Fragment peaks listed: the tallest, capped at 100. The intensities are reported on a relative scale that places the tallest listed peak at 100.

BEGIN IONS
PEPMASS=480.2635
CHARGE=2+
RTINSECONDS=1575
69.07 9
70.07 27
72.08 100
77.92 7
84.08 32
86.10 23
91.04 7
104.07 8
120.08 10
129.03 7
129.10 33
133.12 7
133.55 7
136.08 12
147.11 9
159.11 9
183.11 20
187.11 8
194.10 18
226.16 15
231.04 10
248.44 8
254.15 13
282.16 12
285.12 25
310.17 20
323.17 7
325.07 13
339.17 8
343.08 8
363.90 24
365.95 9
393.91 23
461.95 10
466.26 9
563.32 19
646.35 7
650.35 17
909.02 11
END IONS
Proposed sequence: [Gln->pyro-Glu]-QVVSPGVYK (confidence 99%)
Formula: C45H70N10O13
Mass error: +0.1 ppm
Backbone bonds with an ion: 5 of 8
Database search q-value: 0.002
Source protein: Ciliary microtubule associated protein 1B (CIMAP1B, A8MYP8)
Residues: 188-196
Neutral mass: 958.512 Da
Annotated peaks: 147.11 (y1 +K) | 466.26 (y4 +GVY) | 563.32 (y5 +P) | 282.16 (y5++) | 310.17 (b3 +[Gln->pyro-Glu]-QVV) | 650.35 (b7) | 129.10 (y1-H2O) | 183.11 (a2) | 254.15 (int PGV) | 70.07 (immonium P) | 72.08 (immonium V) | 84.08 (immonium K-NH3) | 136.08 (immonium Y)

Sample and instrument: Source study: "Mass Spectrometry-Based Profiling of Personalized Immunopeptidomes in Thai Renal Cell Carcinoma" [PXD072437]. The sample under study is from Homo sapiens. Sample conditions: material: kidney tumour tissue; clinical group: renal cell carcinoma; extract: HLA class I immunopeptides (W6/32 immunoprecipitation); fraction: 1. Proteolytic digestion was not part of the sample preparation. The data come from Q Exactive HF.